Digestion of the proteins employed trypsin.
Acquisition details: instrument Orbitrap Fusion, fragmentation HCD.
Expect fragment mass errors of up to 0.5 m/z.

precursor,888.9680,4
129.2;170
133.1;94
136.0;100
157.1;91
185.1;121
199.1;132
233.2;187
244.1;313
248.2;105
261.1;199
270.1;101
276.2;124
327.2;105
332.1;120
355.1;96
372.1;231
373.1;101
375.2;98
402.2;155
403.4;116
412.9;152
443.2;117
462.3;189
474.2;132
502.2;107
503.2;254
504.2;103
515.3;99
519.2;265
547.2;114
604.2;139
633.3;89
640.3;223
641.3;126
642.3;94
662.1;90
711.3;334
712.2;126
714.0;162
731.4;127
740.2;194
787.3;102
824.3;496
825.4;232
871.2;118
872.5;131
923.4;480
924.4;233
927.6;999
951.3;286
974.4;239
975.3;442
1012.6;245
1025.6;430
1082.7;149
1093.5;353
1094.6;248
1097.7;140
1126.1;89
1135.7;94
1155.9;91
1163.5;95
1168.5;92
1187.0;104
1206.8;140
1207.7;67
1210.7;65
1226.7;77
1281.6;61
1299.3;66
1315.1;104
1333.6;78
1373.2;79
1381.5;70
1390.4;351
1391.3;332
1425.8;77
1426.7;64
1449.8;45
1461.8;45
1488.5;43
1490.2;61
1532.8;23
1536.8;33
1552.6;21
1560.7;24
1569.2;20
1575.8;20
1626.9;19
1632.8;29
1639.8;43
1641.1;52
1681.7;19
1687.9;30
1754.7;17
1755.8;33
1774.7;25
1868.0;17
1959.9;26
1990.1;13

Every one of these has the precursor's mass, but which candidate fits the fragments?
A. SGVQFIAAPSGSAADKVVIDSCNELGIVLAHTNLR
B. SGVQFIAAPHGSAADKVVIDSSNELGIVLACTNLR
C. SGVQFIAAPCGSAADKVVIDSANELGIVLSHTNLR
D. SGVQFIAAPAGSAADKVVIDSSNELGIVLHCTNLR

A - SGVQFIAAPSGSAADKVVIDSCNELGIVLAHTNLR. b and y ions matched to peaks: 31 for A, 17 for B, 17 for C and 21 for D.

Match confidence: 0.99
Fragment annotation: {"402.2": "y3", "503.2": "y4", "640.3": "y5", "711.3": "y6", "824.3": "y7", "412.9": "y7^2+", "923.4": "y8", "462.3": "y8^2+", "1093.5": "y10", "547.2": "y10^2+", "1449.8": "y13", "1552.6": "y14", "1639.8": "y15", "1868.0": "y17", "1097.7": "y20^2+", "1390.4": "y27^2+", "927.6": "y27^3+", "1425.8": "y28^2+", "1155.9": "y34^3+", "244.1": "b3", "372.1": "b4", "519.2": "b5", "157.1": "y1-H2O", "270.1": "y2-H2O", "355.1": "b4-NH3", "502.2": "b5-NH3", "504.2": "y4 isotope", "712.2": "y6 isotope", "825.4": "y7 isotope", "924.4": "y8 isotope", "1094.6": "y10 isotope"}